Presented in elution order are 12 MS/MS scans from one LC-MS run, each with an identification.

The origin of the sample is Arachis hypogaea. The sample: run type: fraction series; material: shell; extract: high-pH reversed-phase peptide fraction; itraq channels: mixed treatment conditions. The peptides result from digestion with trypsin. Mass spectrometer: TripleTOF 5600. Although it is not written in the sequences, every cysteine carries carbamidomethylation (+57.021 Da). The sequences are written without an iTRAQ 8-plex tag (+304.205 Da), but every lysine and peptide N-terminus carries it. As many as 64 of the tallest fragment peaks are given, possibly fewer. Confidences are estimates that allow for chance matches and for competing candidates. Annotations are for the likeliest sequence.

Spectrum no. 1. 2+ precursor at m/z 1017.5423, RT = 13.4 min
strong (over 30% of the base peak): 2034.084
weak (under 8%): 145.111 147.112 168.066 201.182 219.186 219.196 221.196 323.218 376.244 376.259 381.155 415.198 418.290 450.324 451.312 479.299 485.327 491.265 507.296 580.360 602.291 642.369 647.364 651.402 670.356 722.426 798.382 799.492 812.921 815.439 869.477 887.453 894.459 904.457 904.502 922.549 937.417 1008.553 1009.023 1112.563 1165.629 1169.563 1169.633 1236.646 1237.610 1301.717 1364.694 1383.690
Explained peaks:
ion	m/z
y1+ +K	451.312
y2+ +E	580.360
y3+ +A	651.402
y4+ +A	722.426
y6+ +TV	922.549
y8+ +NE	1165.629
b1+ +A	376.244
b2+ +M	507.296
b3+ +Y	670.356
b10+	1383.690
a2+	479.299
a3+	642.369
parent-H2O++	1008.553
parent-NH3++	1009.023
parent+	2034.084
Call: AMYQANETVAAEK
Probability: 99%
Next best: none
Molecular formula: C74[13C]14H144N22[15N]2O28S

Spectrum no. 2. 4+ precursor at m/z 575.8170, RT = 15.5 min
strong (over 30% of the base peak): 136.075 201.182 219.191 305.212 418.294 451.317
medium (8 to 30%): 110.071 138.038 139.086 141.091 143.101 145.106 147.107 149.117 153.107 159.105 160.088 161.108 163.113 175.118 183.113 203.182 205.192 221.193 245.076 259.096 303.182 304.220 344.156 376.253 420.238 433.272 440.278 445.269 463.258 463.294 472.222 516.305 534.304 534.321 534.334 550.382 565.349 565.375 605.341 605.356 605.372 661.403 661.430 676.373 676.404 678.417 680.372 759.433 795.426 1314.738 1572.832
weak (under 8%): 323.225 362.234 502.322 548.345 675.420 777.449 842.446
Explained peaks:
ion	m/z
y1+ +K	451.317
b1+ +L	418.294
b2+ +F	565.375
b4+ +DD	795.426
b6+ +SK	1314.738
b8+ +EE	1572.832
y2-NH3+	548.345
y4-H2O++	420.238
Imm-Y	136.075
intact tag	305.212
Call: LFDDSKEEYNK
Probability: 99%
Next best: none
Molecular formula: C82[13C]21H162N23[15N]3O32 | Source protein: Plasma membrane-associated cation-binding protein (Ahy_B04g070361, A0A444ZGE9) | Location: 32-42

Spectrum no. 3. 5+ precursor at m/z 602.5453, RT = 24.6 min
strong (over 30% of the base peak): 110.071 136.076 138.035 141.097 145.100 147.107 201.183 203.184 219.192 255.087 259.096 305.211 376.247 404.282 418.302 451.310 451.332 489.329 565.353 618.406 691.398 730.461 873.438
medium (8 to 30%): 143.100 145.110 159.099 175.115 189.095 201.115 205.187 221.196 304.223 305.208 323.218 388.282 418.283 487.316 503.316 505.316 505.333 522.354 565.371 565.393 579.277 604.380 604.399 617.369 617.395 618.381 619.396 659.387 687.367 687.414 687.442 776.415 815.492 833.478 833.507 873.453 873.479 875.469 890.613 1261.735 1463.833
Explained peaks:
ion	m/z
y1+ +K	451.310
y5+	890.613
y6++ +D	503.316
y9+ +NAA	1261.735
y11+ +TT	1463.833
b1+ +V	404.282
b2+ +T	505.333
b3+ +V	604.399
b5+ +TQ	833.507
y8-H2O++	565.353
b2-H2O+	487.316
b4-H2O+	687.442
b5-H2O+	815.492
intact tag	305.211
Call: VTVTQLAAAGNSGATTNAADVALRK
Probability: 90%
Next best: none
Molecular formula: C114[13C]14H222N38[15N]2O42

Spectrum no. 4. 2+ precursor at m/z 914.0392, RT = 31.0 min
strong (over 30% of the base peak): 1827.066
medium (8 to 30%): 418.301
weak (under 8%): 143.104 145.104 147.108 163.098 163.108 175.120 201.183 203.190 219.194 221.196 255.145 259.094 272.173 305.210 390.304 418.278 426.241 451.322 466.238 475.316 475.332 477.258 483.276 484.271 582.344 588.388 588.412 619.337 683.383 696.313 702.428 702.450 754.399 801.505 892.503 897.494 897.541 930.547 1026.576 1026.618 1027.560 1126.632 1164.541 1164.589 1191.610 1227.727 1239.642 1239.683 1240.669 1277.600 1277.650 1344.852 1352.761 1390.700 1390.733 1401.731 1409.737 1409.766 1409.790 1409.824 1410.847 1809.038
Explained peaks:
ion	m/z
y1+ +R	175.120
y2+ +P	272.173
y4+ +PN	483.276
y5+ +V	582.344
y6+ +T	683.383
y9+ +ETI	1026.576
y11+ +NV	1239.683
y12+ +L	1352.761
y13+ +G	1409.766
b1+ +L	418.301
b2+ +G	475.316
b3+ +L	588.412
b4+ +N	702.450
b5+ +V	801.505
b6+ +E	930.547
y2-NH3+	255.145
y4-NH3+	466.238
b9-H2O+	1227.727
a1+	390.304
parent+	1827.066
Call: LGLNVETITVPNPR
Probability: 99%
Next best: none
Molecular formula: C74[13C]7H139N22[15N]O24

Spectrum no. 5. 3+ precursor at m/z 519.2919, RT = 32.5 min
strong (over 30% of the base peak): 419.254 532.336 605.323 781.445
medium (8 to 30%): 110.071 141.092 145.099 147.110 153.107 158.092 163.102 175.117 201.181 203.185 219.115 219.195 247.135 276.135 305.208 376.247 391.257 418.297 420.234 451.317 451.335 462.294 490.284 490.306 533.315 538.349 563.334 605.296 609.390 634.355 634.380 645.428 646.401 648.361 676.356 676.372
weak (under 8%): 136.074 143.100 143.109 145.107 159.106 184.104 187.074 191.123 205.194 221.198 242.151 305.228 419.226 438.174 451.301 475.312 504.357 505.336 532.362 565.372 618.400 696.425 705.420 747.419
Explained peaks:
ion	m/z
y1+ +R	175.117
y4+ +FQL	563.334
y5+ +A	634.355
y6+ +F	781.445
b1+ +N	419.254
b2+ +A	490.284
b3+ +D	605.323
b4+ +A	676.356
y1-NH3+	158.092
a1+	391.257
a2+	462.294
a4+	648.361
Call: NADAVFAFQLR
Probability: 99%
Next best: none
Molecular formula: C64[13C]7H110N19[15N]O19

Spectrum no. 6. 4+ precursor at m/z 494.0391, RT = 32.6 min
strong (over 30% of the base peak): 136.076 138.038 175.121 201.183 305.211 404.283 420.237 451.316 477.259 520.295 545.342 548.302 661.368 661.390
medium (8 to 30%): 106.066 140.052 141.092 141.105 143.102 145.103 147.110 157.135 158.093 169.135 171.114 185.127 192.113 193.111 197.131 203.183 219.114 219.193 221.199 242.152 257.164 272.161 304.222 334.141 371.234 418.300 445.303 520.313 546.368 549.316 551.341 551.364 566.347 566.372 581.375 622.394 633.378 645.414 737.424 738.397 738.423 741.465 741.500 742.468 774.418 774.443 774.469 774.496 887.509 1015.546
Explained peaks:
ion	m/z
y1+ +R	175.121
y7+	1015.546
b1+ +D	420.237
b2+ +G	477.259
b3+ +A	548.302
y1-NH3+	158.093
a3+	520.295
Imm-Y	136.076
intact tag	305.211
Call: DGAVVVLQFVRFYR
Probability: 90%
Next best: none
Molecular formula: C86[13C]7H145N24[15N]O22 | Source protein: Replication protein A 70 kDa DNA-binding subunit B/D first OB fold domain-containing protein (Ahy_A06g030089, A0A445CVA0) | Location: 167-180

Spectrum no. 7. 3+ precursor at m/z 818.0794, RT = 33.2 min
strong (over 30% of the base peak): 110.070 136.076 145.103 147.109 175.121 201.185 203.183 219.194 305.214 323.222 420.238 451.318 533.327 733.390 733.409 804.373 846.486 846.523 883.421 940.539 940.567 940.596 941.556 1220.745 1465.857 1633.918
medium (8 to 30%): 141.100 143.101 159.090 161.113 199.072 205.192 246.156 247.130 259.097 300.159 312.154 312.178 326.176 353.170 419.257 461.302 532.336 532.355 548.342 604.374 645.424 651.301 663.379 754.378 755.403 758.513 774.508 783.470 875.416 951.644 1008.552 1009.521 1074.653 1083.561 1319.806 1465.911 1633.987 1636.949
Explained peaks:
ion	m/z
y1+ +R	175.121
y2+ +H	312.178
y6+	754.378
y7+ +E	883.421
y9+ +SL	1083.561
b1+ +D	420.238
b2+ +I	533.327
b4+ +AE	733.409
b5+ +L	846.486
Imm-H	110.070
Imm-Y	136.076
intact tag	305.214
Call: DIAELYGSESSLEAIEEHR
Probability: 99%
Next best: none
Molecular formula: C98[13C]7H166N27[15N]O39 | Source protein: GS catalytic domain-containing protein (Ahy_A02g005534, A0A445E722) | Location: 59-77

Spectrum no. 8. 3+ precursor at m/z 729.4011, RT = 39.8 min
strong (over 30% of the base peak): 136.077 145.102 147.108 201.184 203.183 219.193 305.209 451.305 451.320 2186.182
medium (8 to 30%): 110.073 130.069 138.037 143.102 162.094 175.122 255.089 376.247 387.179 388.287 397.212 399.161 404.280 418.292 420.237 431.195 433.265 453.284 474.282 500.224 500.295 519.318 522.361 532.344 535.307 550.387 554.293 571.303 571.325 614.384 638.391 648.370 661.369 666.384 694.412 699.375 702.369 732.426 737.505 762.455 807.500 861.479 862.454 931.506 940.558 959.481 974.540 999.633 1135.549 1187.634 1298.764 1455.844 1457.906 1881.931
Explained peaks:
ion	m/z
y1+ +R	175.122
y5+	571.325
y6+ +M	702.369
y8+ +AW	959.481
b1+ +K	737.505
b3+ +FD	999.633
b6+ +VEA	1298.764
y5-NH3+	554.293
Call: KFDVEAWMPGLER
Probability: 90%
Next best: none
Molecular formula: C86[13C]14H156N24[15N]2O26S

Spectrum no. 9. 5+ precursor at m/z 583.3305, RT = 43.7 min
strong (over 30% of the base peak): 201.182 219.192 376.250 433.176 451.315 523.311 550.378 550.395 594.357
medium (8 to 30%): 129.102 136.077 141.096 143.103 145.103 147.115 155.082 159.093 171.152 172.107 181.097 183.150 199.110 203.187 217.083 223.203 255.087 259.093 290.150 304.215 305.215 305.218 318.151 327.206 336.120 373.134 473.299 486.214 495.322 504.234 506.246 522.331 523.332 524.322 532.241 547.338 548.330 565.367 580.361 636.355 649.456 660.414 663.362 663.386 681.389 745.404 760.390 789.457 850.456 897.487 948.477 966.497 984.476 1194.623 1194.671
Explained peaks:
ion	m/z
y1+ +K	451.315
y2+ +V	550.395
y3+ +V	649.456
b1+ +A	376.250
b2+ +F	523.311
b3+ +A	594.357
b4+ +S	681.389
b7+ +TDS	984.476
b9+ +PL	1194.623
b4-H2O+	663.386
b7-H2O+	966.497
a2+	495.322
internal-GYD	336.120
internal-PLPTI	522.331
internal-PGYDV	532.241
Imm-Y	136.077
intact tag	305.215
Call: AFASTDSPLPTIPGYDVAGVVVK
Probability: 90%
Next best: none
Molecular formula: C120[13C]14H214N30[15N]2O39 | Source protein: Enoyl reductase (ER) domain-containing protein (Ahy_B06g085054, A0A444YTE4) | Location: 60-82

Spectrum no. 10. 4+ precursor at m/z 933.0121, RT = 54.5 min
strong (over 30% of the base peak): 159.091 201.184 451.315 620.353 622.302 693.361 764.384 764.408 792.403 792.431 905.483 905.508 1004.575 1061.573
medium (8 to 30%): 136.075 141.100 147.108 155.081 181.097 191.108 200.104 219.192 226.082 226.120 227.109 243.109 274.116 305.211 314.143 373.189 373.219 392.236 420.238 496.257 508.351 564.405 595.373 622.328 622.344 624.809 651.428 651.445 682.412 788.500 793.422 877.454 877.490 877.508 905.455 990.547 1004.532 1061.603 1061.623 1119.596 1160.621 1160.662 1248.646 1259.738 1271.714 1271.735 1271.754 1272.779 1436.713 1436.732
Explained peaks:
ion	m/z
y1+ +K	451.315
y2+ +I	564.405
y3+ +S	651.428
y4+ +H	788.500
y7+++ +VTW	392.236
y8+ +P	1271.735
b3+ +SID	620.353
b5+ +GD	792.403
b6+ +L	905.483
b7+ +V	1004.575
b8+ +G	1061.573
b9+ +V	1160.662
b10+ +V	1259.738
a5+	764.408
a6+	877.490
internal-AQN	314.143
internal-SWV	373.189
Imm-W	159.091
intact tag	305.211
Call: SIDGDLVGVVGDSWVLEAQNVPVTWHSIK
Probability: 90%
Next best: none
Molecular formula: C155[13C]14H266N42[15N]2O50 | Source protein: glucan endo-1,3-beta-D-glucosidase (Ahy_A04g017529, A0A445DBB9) | Location: 283-311

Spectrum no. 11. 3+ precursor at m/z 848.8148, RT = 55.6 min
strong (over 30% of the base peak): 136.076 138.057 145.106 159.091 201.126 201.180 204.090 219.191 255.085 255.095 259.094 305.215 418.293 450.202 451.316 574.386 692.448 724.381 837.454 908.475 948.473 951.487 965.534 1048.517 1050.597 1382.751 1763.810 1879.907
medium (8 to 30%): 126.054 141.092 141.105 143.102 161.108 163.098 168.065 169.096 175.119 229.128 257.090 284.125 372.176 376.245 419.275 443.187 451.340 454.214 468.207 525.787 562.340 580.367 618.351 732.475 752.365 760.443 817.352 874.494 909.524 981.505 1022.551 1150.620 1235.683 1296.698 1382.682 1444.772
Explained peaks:
ion	m/z
y1+ +K	451.316
y3+ +LQ	692.448
b1+ +L	418.293
b6+	837.454
b7+ +N	951.487
b11+	1382.682
y2-NH3+	562.340
Call: LSSSSANVGQFVEEILQK
Probability: 90%
Next best: none
Molecular formula: C98[13C]14H186N28[15N]2O36

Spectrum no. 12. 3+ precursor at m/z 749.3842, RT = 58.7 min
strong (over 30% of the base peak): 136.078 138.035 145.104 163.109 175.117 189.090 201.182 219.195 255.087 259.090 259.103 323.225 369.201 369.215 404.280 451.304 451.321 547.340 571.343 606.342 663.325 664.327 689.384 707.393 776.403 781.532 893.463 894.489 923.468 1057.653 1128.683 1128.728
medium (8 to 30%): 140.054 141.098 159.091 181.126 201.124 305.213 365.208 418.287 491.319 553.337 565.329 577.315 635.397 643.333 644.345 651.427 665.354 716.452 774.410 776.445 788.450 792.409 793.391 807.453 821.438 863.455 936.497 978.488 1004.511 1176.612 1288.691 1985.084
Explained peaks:
ion	m/z
y1+ +R	175.117
y7+	978.488
y9+ +PT	1176.612
y12++ +IFF	792.409
b4+	663.325
b5+ +I	776.403
b6+ +F	923.468
Imm-W	159.091
Call: GDADIFFPTDFWLLER
Probability: 90%
Next best: none
Molecular formula: C100[13C]7H152N23[15N]O29